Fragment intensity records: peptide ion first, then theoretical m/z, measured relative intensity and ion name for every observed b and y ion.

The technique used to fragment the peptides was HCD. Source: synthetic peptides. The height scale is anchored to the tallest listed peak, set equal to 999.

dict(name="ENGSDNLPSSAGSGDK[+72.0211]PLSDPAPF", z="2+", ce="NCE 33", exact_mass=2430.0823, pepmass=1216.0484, data=[(263.139,999,"y2"),(431.229,89,"y4"),(843.425,62,"y8"),(730.300,50,"b7"),(244.093,30,"b2"),(334.176,27,"y3")])

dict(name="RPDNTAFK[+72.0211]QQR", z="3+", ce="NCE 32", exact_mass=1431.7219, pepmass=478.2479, data=[(778.421,999,"y5"),(631.352,947,"y4"),(584.279,833,"b5"),(655.316,729,"b6"),(175.119,697,"y1"),(431.236,671,"y3"),(483.231,258,"b4"),(802.384,221,"b7"),(303.178,220,"y2"),(369.188,186,"b3"),(254.161,172,"b2"),(849.458,100,"y6"),(389.714,98,"y5++"),(328.162,80,"b6++"),(316.180,47,"y4++"),(292.643,39,"b5++"),(401.696,33,"b7++"),(1002.500,18,"b8"),(475.756,11,"y7++"),(950.505,7,"y7")])

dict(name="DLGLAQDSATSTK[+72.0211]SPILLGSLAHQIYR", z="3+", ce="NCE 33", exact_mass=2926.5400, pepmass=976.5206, data=[(229.118,999,"b2"),(286.140,893,"b3"),(1044.558,757,"y9"),(1480.863,723,"y13"),(1157.643,488,"y10"),(1270.727,339,"y11"),(1567.896,329,"y14"),(787.421,244,"y6"),(716.384,212,"y5"),(399.224,209,"b4"),(740.935,178,"y13++"),(175.119,173,"y1"),(470.261,161,"b5"),(579.325,129,"y4"),(1165.621,122,"y21++"),(987.537,121,"y8"),(1029.073,116,"y18++"),(978.549,115,"y17++"),(900.505,111,"y7"),(784.451,106,"y14++"),(829.418,101,"b16++"),(338.182,98,"y2"),(1108.108,95,"y20++"),(1229.651,92,"y22++"),(451.266,81,"y3"),(1265.169,68,"y23++"),(1768.012,66,"y15"),(1064.592,60,"y19++"),(1383.811,53,"y12"),(935.033,48,"y16++"),(884.509,34,"y15++"),(1869.059,32,"y16"),(972.463,32,"b10"),(598.320,29,"b6"),(522.783,27,"y9++")])

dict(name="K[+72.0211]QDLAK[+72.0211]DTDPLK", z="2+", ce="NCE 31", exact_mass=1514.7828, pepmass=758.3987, data=[(357.250,999,"y3"),(1187.615,719,"y10"),(329.182,689,"b2"),(444.209,598,"b3"),(959.504,560,"y8"),(147.113,449,"y1"),(688.351,335,"y6"),(888.467,297,"y7"),(1072.589,245,"y9"),(557.293,231,"b4"),(573.324,215,"y5"),(628.330,164,"b5"),(472.277,157,"y4"),(1315.674,53,"y11"),(1159.548,41,"b9"),(828.446,40,"b6"),(260.197,34,"y2"),(414.727,29,"b6++"),(1044.521,13,"b8"),(943.473,8,"b7"),(536.798,8,"y9++"),(444.737,7,"y7++"),(685.346,6,"b11++"),(1369.685,3,"b11")])

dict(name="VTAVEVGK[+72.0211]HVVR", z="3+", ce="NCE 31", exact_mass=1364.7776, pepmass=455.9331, data=[(175.119,999,"y1"),(767.452,537,"y6"),(201.123,480,"b2"),(583.338,479,"y10++"),(995.563,314,"y8"),(433.764,294,"y7++"),(547.819,286,"y9++"),(866.521,273,"y7"),(384.230,198,"y6++"),(510.315,192,"y4"),(633.862,172,"y11++"),(498.285,171,"y8++"),(272.160,152,"b3"),(710.431,41,"y5"),(255.661,34,"y4++"),(1094.632,33,"y9"),(599.340,32,"b6"),(355.719,27,"y5++"),(596.340,13,"b11++"),(1092.605,7,"b10"),(656.361,7,"b7"),(1165.669,2,"y10")])

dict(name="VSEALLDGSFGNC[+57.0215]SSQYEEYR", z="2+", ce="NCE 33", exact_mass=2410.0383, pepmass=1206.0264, data=[(387.187,999,"b4"),(1683.670,838,"y14"),(1392.548,651,"y11"),(338.182,517,"y2"),(1798.697,443,"y15"),(1539.617,413,"y12"),(467.225,379,"y3"),(175.119,315,"y1"),(1221.484,293,"y9"),(759.331,282,"y5"),(596.267,251,"y4"),(1061.453,238,"y8"),(974.421,209,"y7"),(1911.781,193,"y16"),(316.150,188,"b3"),(1626.649,179,"y13"),(1335.527,148,"y10"),(187.108,133,"b2"),(500.271,128,"b5"),(887.389,83,"y6")])

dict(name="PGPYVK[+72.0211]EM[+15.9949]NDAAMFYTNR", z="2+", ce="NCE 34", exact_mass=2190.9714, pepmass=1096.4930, data=[(415.198,999,"b4"),(973.456,926,"y8"),(155.081,644,"b2"),(514.266,585,"b5"),(553.273,454,"y4"),(1202.526,433,"y10"),(175.119,385,"y1"),(390.210,370,"y3"),(700.341,370,"y5"),(831.382,359,"y6"),(714.382,354,"b6"),(902.419,338,"y7"),(1088.483,294,"y9"),(252.134,256,"b3"),(1678.720,202,"y13"),(1478.604,200,"y12"),(289.162,167,"y2"),(1349.561,158,"y11"),(843.425,114,"b7"),(1361.604,65,"b12"),(1777.788,59,"y14")])

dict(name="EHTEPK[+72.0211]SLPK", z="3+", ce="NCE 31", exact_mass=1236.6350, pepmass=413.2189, data=[(244.166,999,"y2"),(444.282,487,"y4"),(497.199,231,"b4"),(371.229,213,"y6++"),(147.113,203,"y1"),(249.103,178,"b4++"),(267.109,162,"b2"),(368.156,124,"b3"),(357.250,81,"y3"),(741.451,32,"y6"),(794.368,14,"b6"),(881.400,14,"b7"),(441.204,9,"b7++"),(222.644,8,"y4++"),(994.484,6,"b8"),(497.746,6,"b8++"),(179.128,3,"y3++"),(486.274,3,"y8++"),(134.058,2,"b2++"),(122.586,1,"y2++")])

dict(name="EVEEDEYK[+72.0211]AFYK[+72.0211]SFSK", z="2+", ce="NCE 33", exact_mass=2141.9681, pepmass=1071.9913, data=[(1049.530,999,"y8"),(468.245,836,"y4"),(831.425,672,"y6"),(978.493,649,"y7"),(668.361,627,"y5"),(1249.646,499,"y9"),(229.118,341,"b2"),(234.145,337,"y2"),(381.213,265,"y3"),(1412.710,262,"y10"),(358.161,172,"b3"),(1656.779,131,"y12"),(147.113,120,"y1"),(1541.752,116,"y11"),(602.230,99,"b5"),(731.273,91,"b6"),(1785.822,50,"y13"),(487.203,42,"b4"),(894.336,35,"b7"),(1094.452,27,"b8"),(1165.490,25,"b9"),(955.423,21,"b14++")])

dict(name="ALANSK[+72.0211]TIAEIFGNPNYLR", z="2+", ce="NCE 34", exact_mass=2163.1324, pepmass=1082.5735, data=[(1293.659,999,"y11"),(980.495,759,"y8"),(662.362,677,"y5"),(1507.790,574,"y13"),(833.426,545,"y7"),(1222.621,539,"y10"),(1093.579,525,"y9"),(1406.743,524,"y12"),(185.128,291,"b2"),(175.119,240,"y1"),(776.405,157,"y6"),(1707.906,141,"y14"),(256.166,123,"b3"),(288.203,108,"y2"),(1794.938,80,"y15"),(451.266,74,"y3"),(370.208,72,"b4"),(657.357,60,"b6"),(457.241,58,"b5"),(758.404,49,"b7"),(565.309,48,"y4"),(854.457,41,"y14++")])